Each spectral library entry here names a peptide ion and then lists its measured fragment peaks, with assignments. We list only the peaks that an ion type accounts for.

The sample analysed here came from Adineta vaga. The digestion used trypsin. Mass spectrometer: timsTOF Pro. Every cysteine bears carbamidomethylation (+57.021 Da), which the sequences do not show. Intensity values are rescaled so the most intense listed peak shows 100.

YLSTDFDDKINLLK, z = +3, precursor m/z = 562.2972
```
(249.160, 25.7) "a2"
(260.196, 19.1) "y2"
(286.103, 11.3) "internal STD-H2O"
(304.114, 14.6) "internal STD"
(364.187, 5.8) "b3"
(373.278, 5.9) "y3"
(472.240, 5.4) "internal DDKI"
(487.325, 16.0) "y4"
(553.321, 23.9) "y9++"
(600.404, 15.2) "y5"
(601.827, 4.3) "y10-H2O++"
(610.829, 30.2) "y10++"
(661.356, 31.3) "y11++"
(661.857, 38.3) "y11++ isotope"
(695.858, 7.3) "y12-H2O++"
(704.871, 90.4) "y12++"
(705.372, 100.0) "y12++ isotope"
(761.410, 55.3) "y13++"
(826.518, 4.3) "y7-NH3"
(843.528, 23.7) "y7"
(958.555, 27.5) "y8"
(1105.628, 13.0) "y9"
(1220.650, 20.9) "y10"
```
How sure: confident, 99%

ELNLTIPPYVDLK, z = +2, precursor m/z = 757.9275
```
(215.138, 5.2) "a2"
(243.132, 1.9) "b2"
(339.166, 11.7) "b3-H2O"
(357.179, 13.7) "b3"
(375.224, 2.4) "y3"
(407.232, 2.8) "y7-H2O++"
(442.270, 3.2) "a4"
(452.248, 3.1) "b4-H2O"
(457.243, 2.1) "internal PPYV"
(470.263, 3.5) "b4"
(474.291, 2.1) "y4"
(475.219, 2.9) "internal PYVD"
(553.297, 20.3) "b5-H2O"
(571.308, 12.9) "b5"
(572.271, 11.3) "internal PPYVD"
(637.357, 1.8) "y5"
(666.383, 11.2) "b6-H2O"
(684.393, 4.4) "b6"
(685.351, 7.6) "internal PPYVDL"
(716.394, 1.2) "y6-H2O"
(734.410, 2.8) "y6"
(748.928, 1.9) "precursor-H2O++"
(813.452, 5.9) "y7-H2O"
(831.460, 100.0) "y7"
(944.546, 15.1) "y8"
(1027.579, 1.2) "y9-H2O"
(1045.594, 14.7) "y9"
(1158.674, 3.2) "y10"
```
How sure: confident, 99%